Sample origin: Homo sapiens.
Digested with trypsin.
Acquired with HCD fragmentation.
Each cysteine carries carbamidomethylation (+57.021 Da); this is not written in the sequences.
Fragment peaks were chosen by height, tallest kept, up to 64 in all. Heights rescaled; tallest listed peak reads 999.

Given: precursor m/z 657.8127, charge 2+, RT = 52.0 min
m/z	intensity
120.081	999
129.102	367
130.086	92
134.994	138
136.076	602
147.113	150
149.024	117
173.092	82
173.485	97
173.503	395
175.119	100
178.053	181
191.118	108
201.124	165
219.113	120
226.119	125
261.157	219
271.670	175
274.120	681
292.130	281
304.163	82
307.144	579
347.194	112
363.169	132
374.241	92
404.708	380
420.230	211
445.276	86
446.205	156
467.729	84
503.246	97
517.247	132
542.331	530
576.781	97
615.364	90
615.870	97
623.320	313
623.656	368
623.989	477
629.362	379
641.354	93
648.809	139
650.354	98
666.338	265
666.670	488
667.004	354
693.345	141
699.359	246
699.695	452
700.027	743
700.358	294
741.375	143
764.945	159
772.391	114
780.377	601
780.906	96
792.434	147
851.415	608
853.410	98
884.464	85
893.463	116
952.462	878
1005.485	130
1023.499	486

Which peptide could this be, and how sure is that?
GSFATASCLICK
Posterior probability: 99%

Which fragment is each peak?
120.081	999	F immonium
129.102	367	y1-H2O
130.086	92	y1-NH3
134.994	138	none
136.076	602	none
147.113	150	y1
149.024	117	none
173.092	82	int(AT)
173.485	97	none
173.503	395	none
175.119	100	none
178.053	181	none
191.118	108	int(FA-CO)
201.124	165	none
219.113	120	int(FA)
226.119	125	none
261.157	219	none
271.670	175	none
274.120	681	b3-H2O
292.130	281	b3
304.163	82	none
307.144	579	y2
347.194	112	none
363.169	132	b4
374.241	92	none
404.708	380	none
420.230	211	y3
445.276	86	none
446.205	156	b5-H2O
467.729	84	y8-H2O++
503.246	97	y9-H2O++
517.247	132	b6-H2O
542.331	530	none
576.781	97	y10-H2O++
615.364	90	none
615.870	97	none
623.320	313	none
623.656	368	none
623.989	477	none
629.362	379	none
641.354	93	none
648.809	139	precursor-H2O++
650.354	98	none
666.338	265	none
666.670	488	none
667.004	354	none
693.345	141	y5
699.359	246	none
699.695	452	none
700.027	743	none
700.358	294	none
741.375	143	none
764.945	159	none
772.391	114	none
780.377	601	y6
780.906	96	none
792.434	147	none
851.415	608	y7
853.410	98	none
884.464	85	none
893.463	116	none
952.462	878	y8
1005.485	130	y9-H2O
1023.499	486	y9

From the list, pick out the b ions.
b3 and b4.

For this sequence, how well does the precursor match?
The mass error is 0.0 ppm, as the calculated m/z is 657.8127.

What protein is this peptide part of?
NAD-dependent protein deacetylase sirtuin-1 (SIRT1, Q96EB6), residues 364 to 375.